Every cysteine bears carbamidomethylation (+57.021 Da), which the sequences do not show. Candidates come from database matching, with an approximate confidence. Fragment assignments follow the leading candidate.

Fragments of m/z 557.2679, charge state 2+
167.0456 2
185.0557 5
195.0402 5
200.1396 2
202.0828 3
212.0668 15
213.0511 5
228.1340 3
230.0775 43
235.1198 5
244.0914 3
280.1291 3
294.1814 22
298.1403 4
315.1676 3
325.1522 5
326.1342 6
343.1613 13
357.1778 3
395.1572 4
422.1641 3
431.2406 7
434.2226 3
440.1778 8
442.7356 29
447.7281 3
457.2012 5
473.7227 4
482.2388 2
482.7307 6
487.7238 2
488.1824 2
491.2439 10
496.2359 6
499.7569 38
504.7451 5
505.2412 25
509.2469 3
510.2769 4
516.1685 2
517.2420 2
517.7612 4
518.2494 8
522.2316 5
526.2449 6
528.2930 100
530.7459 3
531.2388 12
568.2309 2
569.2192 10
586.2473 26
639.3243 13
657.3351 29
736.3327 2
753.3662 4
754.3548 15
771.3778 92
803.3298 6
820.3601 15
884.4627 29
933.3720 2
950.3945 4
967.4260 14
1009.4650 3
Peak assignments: 294.1814 y2, 431.2406 y3, 528.2930 y4, 657.3351 y5, 771.3778 y6, 884.4627 y7, 442.7356 y7++, 499.7569 y8++, 230.0775 b2, 343.1613 b3, 457.2012 b4, 586.2473 b5, 820.3601 b7, 967.4260 b8, 639.3243 y5-H2O, 753.3662 y6-H2O, 754.3548 y6-NH3, 434.2226 y7-NH3++, 491.2439 y8-NH3++, 212.0668 b2-H2O, 213.0511 b2-NH3, 325.1522 b3-H2O, 326.1342 b3-NH3, 440.1778 b4-NH3, 568.2309 b5-H2O, 569.2192 b5-NH3, 803.3298 b7-NH3, 950.3945 b8-NH3, 202.0828 a2, 315.1676 a3, 200.1396 NL-CO internal, 228.1340 NL internal, 235.1198 PH internal, 244.0914 NE internal, 357.1778 LNE internal
Matches: {"DNLNEPHFK": "very strong"}
Mods: none
Formula: C49H72N14O16
Mass error: -3.4 ppm
Intensity explained: 81%
Taxon: Plasmodium falciparum
Order not fixed by the main ion series: none

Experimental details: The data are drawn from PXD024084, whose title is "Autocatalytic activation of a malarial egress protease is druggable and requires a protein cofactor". Derived from Plasmodium falciparum 3D7. Experimental condition: material: schizonts (in human erythrocytes); extract: anti-HA immunoprecipitate, SDS-PAGE gel band; fraction: gel band F. Protein cleavage by trypsin. Spectra from Orbitrap Fusion Lumos, fragmentation method CID.